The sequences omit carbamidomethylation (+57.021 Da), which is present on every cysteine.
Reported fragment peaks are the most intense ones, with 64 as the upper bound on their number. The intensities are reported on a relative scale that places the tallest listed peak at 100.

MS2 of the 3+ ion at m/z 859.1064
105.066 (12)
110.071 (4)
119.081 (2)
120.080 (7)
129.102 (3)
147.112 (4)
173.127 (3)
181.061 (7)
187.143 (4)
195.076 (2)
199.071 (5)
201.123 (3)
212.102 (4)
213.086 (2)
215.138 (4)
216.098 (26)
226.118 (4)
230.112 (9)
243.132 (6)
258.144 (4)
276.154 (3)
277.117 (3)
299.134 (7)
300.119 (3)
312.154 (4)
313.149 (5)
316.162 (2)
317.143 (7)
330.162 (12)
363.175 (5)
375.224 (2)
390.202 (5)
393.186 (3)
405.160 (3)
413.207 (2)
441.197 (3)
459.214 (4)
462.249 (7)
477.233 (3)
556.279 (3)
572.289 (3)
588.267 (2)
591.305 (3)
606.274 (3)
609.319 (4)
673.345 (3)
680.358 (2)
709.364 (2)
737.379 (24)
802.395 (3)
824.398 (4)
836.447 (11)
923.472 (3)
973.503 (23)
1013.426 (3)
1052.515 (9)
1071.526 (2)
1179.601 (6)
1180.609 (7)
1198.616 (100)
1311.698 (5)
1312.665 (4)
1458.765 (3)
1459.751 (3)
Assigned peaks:
y1 +K	147.112
y2 +E	276.154
y3 +V	375.224
y4 +S	462.249
y5 +F	609.319
y6 +A	680.358
y7 +G	737.379
y8 +V	836.447
y9 +H	973.503
y11 +PQ	1198.616
y12 +I	1311.698
y13 +F	1458.765
y21^2	1180.609
b2 +SQ	216.098
b3 +T	317.143
y1-H2O	129.102
y2-H2O	258.144
y5-H2O	591.305
b2-NH3	199.071
b3-H2O	299.134
b3-NH3	300.119
int SL-CO	173.127
int TL-CO	187.143
int SL	201.123
int QT-H2O	212.102
int TL	215.138
int PQ	226.118
int QT	230.112
int LE	243.132
int EF	277.117
int LES-H2O	312.154
int LES	330.162
int PQH	363.175
int LEF	390.202
int QTQT	459.214
int SLEF	477.233
H immonium	110.071
F immonium	120.080
ID: SQTQTLESLEFIPQHVGAFSVEK
Certainty: almost certain
Monoisotopic mass: 2574.2966 Da; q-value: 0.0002; Order taken from the database: S1-Q2, Q4-E10, P13-Q14

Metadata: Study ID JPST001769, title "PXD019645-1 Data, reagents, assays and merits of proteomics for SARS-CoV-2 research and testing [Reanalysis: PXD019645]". Proteins were cut into peptides with trypsin. MS/MS acquired on Orbitrap Fusion Lumos.